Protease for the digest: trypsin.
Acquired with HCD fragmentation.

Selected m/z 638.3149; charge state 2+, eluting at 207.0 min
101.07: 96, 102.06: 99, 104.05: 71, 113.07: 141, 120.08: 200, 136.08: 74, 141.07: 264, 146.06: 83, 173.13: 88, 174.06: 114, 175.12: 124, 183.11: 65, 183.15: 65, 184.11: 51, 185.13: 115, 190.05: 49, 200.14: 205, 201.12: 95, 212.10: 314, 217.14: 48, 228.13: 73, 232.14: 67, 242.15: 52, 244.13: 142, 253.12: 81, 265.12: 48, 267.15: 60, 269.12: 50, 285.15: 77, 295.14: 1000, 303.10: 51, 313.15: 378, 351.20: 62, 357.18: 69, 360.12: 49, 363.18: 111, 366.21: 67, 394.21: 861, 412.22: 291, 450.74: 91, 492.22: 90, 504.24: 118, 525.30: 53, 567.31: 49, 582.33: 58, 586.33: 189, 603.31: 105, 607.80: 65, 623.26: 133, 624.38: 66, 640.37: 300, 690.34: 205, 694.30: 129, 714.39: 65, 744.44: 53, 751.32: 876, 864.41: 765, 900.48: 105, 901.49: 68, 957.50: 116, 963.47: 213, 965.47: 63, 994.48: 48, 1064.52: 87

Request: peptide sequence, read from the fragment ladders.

The neutral mass of the precursor (m/z 638.3149, 2+) is 1274.615 Da.

y-ion series, C-terminus onward, starting at 19.018 (water plus a proton):
y1 175.12: +156.10 = R
y2 232.14: +57.02 = G
y3 363.18: +131.04 = M
y4 492.22: +129.04 = E
y5 623.26: +131.04 = M
y6 694.30: +71.04 = A
y7 751.32: +57.02 = G
y8 864.41: +113.09 = L/I
y9 963.47: +99.06 = V
y10 1064.52: +101.05 = T
The gap from the last y ion to the whole peptide (MH+) is 211.10, which corresponds to a gap consistent with N + P

The b ladder begins at 1.007 (a proton) and is read from the N-terminus:
b1 141.07: +140.06 = P with the terminal +43.01
b2 212.10: +71.03 = A
b3 313.15: +101.05 = T
b4 412.22: +99.07 = V
b5 525.30: +113.08 = L/I
b6 582.33: +57.03 = G

Record: peptide [Carbamyl]-PATVLGAMEMGR, matched; mass 1274.611 Da, calculated. Caveat: nothing in these steps tells L from I.

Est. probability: 99%
Peak assignments: {"102.06": "Imm-E", "104.05": "Imm-M", "113.07": "a1+", "141.07": "b1+", "173.13": "int TV-CO", "175.12": "y1+", "183.11": "int TV-H2O", "184.11": "a2+", "201.12": "int TV", "212.10": "b2+", "232.14": "y2+", "242.15": "int LGA", "285.15": "a3+", "295.14": "b3-H2O+", "313.15": "b3+", "363.18": "y3+", "394.21": "b4-H2O+", "412.22": "b4+", "492.22": "y4+", "525.30": "b5+", "582.33": "b6+", "623.26": "y5+", "694.30": "y6+", "751.32": "y7+", "864.41": "y8+", "963.47": "y9+", "1064.52": "y10+"}